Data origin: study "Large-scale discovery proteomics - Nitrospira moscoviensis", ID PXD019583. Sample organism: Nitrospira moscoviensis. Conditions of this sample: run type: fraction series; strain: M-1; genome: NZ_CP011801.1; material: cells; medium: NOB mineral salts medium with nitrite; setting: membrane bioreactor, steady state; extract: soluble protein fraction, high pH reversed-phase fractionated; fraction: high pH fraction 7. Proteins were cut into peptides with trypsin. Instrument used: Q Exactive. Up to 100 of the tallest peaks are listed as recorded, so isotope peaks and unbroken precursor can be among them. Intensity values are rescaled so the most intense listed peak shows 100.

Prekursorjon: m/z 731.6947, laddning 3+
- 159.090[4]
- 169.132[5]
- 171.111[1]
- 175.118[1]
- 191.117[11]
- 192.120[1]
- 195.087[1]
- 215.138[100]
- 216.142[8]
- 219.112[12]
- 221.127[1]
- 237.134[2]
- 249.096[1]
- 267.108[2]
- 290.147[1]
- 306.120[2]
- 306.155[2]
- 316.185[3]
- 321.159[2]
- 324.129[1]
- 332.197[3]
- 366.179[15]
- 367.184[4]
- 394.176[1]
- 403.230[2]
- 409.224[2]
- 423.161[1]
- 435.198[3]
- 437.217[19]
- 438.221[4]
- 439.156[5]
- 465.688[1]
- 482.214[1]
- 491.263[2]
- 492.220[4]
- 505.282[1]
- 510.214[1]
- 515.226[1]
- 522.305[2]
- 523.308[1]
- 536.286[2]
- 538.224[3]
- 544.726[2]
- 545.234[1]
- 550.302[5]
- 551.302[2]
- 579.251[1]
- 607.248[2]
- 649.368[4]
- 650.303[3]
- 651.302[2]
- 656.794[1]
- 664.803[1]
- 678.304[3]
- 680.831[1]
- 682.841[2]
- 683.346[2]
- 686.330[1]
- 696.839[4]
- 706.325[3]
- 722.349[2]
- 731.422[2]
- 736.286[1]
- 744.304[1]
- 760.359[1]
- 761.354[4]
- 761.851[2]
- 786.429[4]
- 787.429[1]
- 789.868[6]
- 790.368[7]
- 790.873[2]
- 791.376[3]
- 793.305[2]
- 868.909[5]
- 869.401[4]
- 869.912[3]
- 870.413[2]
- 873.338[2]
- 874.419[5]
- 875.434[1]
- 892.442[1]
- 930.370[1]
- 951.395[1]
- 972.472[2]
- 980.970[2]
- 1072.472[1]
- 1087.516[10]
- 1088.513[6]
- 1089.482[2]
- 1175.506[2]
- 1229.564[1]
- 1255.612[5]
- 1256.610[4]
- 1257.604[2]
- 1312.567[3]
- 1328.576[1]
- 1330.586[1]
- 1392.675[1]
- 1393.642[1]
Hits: {"AFFAIVHGEDPAHEGWLTPV": 0.99}
Mods: none; Chemical formula: C104H145N25O28; Monoisotopic mass: 2192.0691 Da; Mass error: -3.1 ppm; Explained intensity: 73%; Bonds covered: 13 of 19; Protein: Branched-chain-amino-acid aminotransferase (ilvE, A0A0K2GA12); Taxon: Nitrospira moscoviensis; Order not fixed by the main ion series: A1-F2, G8-D10, P11-A12, W16-L17, P19-V20
What each peak is: 215.138 is y(2) | 316.185 is y(3) | 219.112 is b(2) | 366.179 is b(3) | 437.217 is b(4) | 550.302 is b(5) | 649.368 is b(6) | 786.429 is b(7) | 1087.516 is b(10) | 1255.612 is b(12) | 1392.675 is b(13) | 696.839 is b(13)^2 | 761.354 is b(14)^2 | 789.868 is b(15)^2 | 980.970 is b(18)-H2O^2 | 191.117 is a(2) | 409.224 is a(4) | 522.305 is a(5) | 195.087 is int HG | 237.134 is int VH | 249.096 is int HE-H2O | 267.108 is int HE | 306.120 is int HGE-H2O | 306.155 is int PAH | 324.129 is int HGE | 332.197 is int FAI | 435.198 is int PAHE | 439.156 is int HGED | 492.220 is int PAHEG | 159.090 is immonium W | 192.120 is a(2) 13C | 216.142 is y(2) 13C | 367.184 is b(3) 13C | 438.221 is b(4) 13C | 523.308 is a(5) 13C | 551.302 is b(5) 13C | 761.851 is b(14)^2 13C | 787.429 is b(7) 13C | 790.368 is b(15)^2 13C | 790.873 is b(15)^2 13C2 | 791.376 is b(15)^2 13C3 | 1088.513 is b(10) 13C | 1256.610 is b(12) 13C | 1257.604 is b(12) 13C2